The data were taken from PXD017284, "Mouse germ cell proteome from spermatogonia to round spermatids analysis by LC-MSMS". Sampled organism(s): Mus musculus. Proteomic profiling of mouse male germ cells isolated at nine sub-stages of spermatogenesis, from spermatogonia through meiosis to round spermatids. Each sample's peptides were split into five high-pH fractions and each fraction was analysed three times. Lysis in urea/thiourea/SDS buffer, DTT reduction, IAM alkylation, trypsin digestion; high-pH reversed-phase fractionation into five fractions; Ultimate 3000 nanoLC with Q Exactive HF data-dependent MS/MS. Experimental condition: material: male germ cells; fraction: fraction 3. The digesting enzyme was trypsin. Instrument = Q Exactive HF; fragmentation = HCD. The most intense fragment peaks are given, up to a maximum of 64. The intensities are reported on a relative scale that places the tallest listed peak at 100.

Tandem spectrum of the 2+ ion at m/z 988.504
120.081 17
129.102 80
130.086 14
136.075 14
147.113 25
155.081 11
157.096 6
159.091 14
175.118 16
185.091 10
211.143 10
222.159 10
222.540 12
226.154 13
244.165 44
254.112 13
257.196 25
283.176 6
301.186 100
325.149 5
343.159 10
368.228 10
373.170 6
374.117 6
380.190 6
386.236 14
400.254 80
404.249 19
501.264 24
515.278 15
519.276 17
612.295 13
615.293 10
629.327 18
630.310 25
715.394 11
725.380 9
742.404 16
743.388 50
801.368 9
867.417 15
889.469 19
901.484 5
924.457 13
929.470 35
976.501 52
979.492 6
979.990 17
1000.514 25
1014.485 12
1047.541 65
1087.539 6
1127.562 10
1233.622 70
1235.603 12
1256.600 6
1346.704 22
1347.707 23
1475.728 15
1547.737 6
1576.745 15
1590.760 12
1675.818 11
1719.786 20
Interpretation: KKEDELWASFLNDVGPK
Match confidence: 0.99
Alternative assignments: none
Mods: none; Matched intensity: 83%; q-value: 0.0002; Measured neutral mass: 1974.993 Da
Explained peaks: imm F = 120.08, y1-H2O = 129.10, y1-NH3 = 130.09, y1 = 147.11, int GP = 155.08, int VG = 157.10, imm W = 159.09, y2-H2O = 226.15, y2 = 244.17, b2 = 257.20, y3-H2O = 283.18, y3 = 301.19, int LND = 343.16, b3-H2O = 368.23, int KED = 373.17, int EDE = 374.12, b3 = 386.24, y4 = 400.25, b4 = 501.26, y5 = 515.28, b5-H2O = 612.30, y6 = 629.33, b5 = 630.31, a6 = 715.39, b6-H2O = 725.38, y7 = 742.40, b6 = 743.39, y8 = 889.47, y16²⁺ = 924.46, b7 = 929.47, y9 = 976.50, parent-H2O²⁺ = 979.49, parent-NH3²⁺ = 979.99, b8 = 1000.51, y10 = 1047.54, b9 = 1087.54, y11 = 1233.62, y12 = 1346.70, b11 = 1347.71, y13 = 1475.73, b13 = 1576.75, y14 = 1590.76, b14 = 1675.82, y15 = 1719.79